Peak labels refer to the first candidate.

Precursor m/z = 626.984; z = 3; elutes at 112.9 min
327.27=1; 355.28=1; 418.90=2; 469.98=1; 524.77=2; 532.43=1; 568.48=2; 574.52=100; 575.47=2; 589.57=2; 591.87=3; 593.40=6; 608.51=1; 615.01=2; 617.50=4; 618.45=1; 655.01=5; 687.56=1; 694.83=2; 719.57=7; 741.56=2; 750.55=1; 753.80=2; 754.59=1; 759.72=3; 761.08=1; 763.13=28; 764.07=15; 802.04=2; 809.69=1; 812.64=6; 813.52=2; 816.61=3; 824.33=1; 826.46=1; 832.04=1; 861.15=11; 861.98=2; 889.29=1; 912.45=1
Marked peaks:
| m/z | ion |
|---|---|
| 655.01 | y12^2+ |
| 719.57 | y13^2+ +E |
| 763.13 | y14^2+ +S |
| 812.64 | y15^2+ +V |
| 861.15 | y16^2+ +P |
| 574.52 | y16^3+ |
| 593.40 | y17^3+ +G |
| 617.50 | b12-H2O^2+ |
Potential peptides:
1. TGPVSEMEVLAHEAVGPR | almost certain
Mods: none | Molecular formula: C80H131N23O27S | Theoretical neutral mass: 1877.9305 Da | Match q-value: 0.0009 | Precursor neutral mass: 1877.930 Da

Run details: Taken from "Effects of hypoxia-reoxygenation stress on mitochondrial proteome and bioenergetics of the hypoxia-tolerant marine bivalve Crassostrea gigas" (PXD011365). Species: Magallana gigas. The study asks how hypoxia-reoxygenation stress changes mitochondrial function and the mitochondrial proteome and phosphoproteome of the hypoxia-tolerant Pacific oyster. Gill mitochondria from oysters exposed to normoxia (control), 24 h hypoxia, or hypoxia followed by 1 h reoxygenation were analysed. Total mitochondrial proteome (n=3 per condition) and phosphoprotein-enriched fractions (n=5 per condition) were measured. Conditions of this sample: material: gill mitochondria; extract: phosphoprotein-enriched mitochondrial proteins. Digested with trypsin. How were the ions fragmented? By CID. Fragment masses are of low resolution, good to about 0.5 m/z.